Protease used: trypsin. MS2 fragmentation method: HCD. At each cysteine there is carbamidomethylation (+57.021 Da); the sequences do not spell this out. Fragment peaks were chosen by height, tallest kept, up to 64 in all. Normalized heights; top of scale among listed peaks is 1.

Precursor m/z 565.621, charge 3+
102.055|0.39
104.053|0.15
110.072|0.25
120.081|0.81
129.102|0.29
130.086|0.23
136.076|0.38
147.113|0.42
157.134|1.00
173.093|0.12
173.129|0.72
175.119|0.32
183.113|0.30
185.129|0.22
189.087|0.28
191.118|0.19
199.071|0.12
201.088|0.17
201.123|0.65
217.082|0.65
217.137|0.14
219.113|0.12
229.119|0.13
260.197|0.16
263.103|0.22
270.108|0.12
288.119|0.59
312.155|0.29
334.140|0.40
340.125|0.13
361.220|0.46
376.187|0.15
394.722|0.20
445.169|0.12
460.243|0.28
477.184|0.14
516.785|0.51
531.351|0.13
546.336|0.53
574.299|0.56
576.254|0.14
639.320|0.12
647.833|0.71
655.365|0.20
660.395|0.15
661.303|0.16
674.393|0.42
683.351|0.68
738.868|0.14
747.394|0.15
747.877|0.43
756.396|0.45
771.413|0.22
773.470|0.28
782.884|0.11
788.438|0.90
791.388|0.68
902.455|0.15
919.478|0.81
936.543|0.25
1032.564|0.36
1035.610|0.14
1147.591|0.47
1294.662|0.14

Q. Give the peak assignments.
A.
| m/z | ion |
|---|---|
| 175.119 | y1 |
| 361.220 | y3 |
| 546.336 | y5 |
| 674.393 | y6 |
| 788.438 | y7 |
| 394.722 | y7(2+) |
| 919.478 | y8 |
| 460.243 | y8(2+) |
| 1032.564 | y9 |
| 516.785 | y9(2+) |
| 1147.591 | y10 |
| 574.299 | y10(2+) |
| 1294.662 | y11 |
| 647.833 | y11(2+) |
| 683.351 | y12(2+) |
| 747.877 | y13(2+) |
| 791.388 | y14(2+) |
| 201.123 | b2 |
| 771.413 | y7-17 |
| 902.455 | y8-17 |
| 639.320 | y11-17(2+) |
| 738.868 | y13-18(2+) |
| 183.113 | b2-18 |
| 312.155 | b3-18 |
| 173.129 | a2 |
| 173.093 | internal EA-28 |
| 189.087 | internal SE-28 |
| 191.118 | internal AF-28 |
| 199.071 | internal SE-18 |
| 201.088 | internal EA |
| 217.082 | internal SE |
| 219.113 | internal AF |
| 229.119 | internal DL |
| 263.103 | internal FD |
| 270.108 | internal SEA-18 |
| 288.119 | internal SEA |
| 334.140 | internal AFD |
| 376.187 | internal FDL |
| 102.055 | immonium E |
| 104.053 | immonium M |
| 120.081 | immonium F |

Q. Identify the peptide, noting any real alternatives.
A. ISEAFDLMNQGKSVR
Assignment confidence: 0.99
Alternative assignments: n/a

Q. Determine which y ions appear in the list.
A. y1, y3, y5, y6, y7, y8, y9, y10, y11, y12, y13 and y14.

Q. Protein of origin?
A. All-trans-retinol dehydrogenase [NAD(+)] ADH4 (ADH4, P08319), residues 361 to 375.

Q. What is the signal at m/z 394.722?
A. At m/z 394.722 the ion is y7(2+), which denotes the last 7 residues (NQGKSVR), charge 2+.